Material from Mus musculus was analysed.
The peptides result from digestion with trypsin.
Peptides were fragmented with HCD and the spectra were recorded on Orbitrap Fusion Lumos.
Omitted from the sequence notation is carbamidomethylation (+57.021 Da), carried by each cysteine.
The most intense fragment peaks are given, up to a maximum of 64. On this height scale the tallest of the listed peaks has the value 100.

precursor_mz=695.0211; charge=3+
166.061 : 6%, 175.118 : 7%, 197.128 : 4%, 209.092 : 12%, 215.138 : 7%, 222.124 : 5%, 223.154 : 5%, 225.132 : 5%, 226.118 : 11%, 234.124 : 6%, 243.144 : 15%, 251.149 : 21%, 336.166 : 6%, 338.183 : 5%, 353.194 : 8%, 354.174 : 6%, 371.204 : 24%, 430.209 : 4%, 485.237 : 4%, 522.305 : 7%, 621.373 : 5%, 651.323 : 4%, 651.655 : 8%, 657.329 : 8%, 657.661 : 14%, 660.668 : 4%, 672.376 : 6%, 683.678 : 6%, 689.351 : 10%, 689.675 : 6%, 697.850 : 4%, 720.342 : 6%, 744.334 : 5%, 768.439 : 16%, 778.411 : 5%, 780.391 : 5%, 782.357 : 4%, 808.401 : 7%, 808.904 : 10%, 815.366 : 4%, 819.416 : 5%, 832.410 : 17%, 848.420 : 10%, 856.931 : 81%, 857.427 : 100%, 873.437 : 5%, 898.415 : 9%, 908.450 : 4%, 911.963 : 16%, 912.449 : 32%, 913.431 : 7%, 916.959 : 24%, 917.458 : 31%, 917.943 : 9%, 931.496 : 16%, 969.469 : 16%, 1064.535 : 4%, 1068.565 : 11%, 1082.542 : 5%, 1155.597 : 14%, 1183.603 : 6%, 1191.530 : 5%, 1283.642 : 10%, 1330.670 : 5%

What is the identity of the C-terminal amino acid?
Arginine, i.e. R.

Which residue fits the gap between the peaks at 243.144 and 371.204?
A residue mass of 128.059, that of glutamine (Q), matches the observed gap of 128.060.

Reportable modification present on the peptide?
No, none.

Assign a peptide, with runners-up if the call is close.
NKQPGFQQSHYFVALYR
Confidence in the match: 99%

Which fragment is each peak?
{"y(1)": 175.118, "b(2)-H2O": 225.132, "b(2)-NH3": 226.118, "b(2)": 243.144, "y(2)": 338.183, "b(3)-H2O": 353.194, "b(3)-NH3": 354.174, "b(3)": 371.204, "internal QPGF": 430.209, "y(4)": 522.305, "y(5)": 621.373, "precursor-NH3^3+": 689.351, "y(11)-NH3^2+": 697.850, "y(6)": 768.439, "y(13)^2+": 808.401, "y(13)^2+ 13C": 808.904, "y(14)-NH3^2+": 848.420, "y(14)^2+": 856.931, "y(14)^2+ 13C": 857.427, "b(15)^2+": 873.437, "y(15)-H2O^2+": 911.963, "y(15)-NH3^2+": 912.449, "y(7)": 931.496, "y(8)": 1068.565, "y(9)": 1155.597, "y(10)": 1283.642}

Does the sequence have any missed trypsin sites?
1, after K2.

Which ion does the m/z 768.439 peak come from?
You are looking at y(6) at m/z 768.439, which corresponds to the last 6 residues (FVALYR), charge 1+.